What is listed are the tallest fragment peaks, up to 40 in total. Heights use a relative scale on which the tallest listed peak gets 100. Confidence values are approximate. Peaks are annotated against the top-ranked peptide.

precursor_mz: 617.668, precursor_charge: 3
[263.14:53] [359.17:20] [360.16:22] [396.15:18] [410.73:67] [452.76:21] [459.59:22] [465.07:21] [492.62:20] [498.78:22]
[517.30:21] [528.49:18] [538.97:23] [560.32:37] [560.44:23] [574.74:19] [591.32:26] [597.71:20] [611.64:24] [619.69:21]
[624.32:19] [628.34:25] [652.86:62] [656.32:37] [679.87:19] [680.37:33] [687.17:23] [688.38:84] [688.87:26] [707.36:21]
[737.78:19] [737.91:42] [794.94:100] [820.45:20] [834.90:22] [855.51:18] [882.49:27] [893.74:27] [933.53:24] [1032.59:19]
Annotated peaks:
263.14: y2
707.36: b6
820.45: b7
410.73: b7^2
933.53: b8
1032.59: b9
560.32: b10^2
652.86: b12^2
688.38: b13^2
737.91: b14^2
794.94: b15^2
359.17: y3-H2O
360.16: y3-NH3
679.87: b13-NH3^2
Peptide candidates:
  RHQGIDILVSNAAVNPF, high
Modifications: none | Matched intensity: 50% | Cleavages seen: 9 of 16 | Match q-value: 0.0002 | From protein: Dehydrogenase/reductase SDR family member 4 (Dhrs4, Q99LB2) | Observed mass: 1849.982 Da

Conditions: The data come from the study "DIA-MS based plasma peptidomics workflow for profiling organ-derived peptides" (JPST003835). Sample species: Mus musculus. Conditions of this sample: material: liver; extract: endogenous peptide extract. The peptides were not produced by a protease digestion step. Analysis was carried out on timsTOF HT.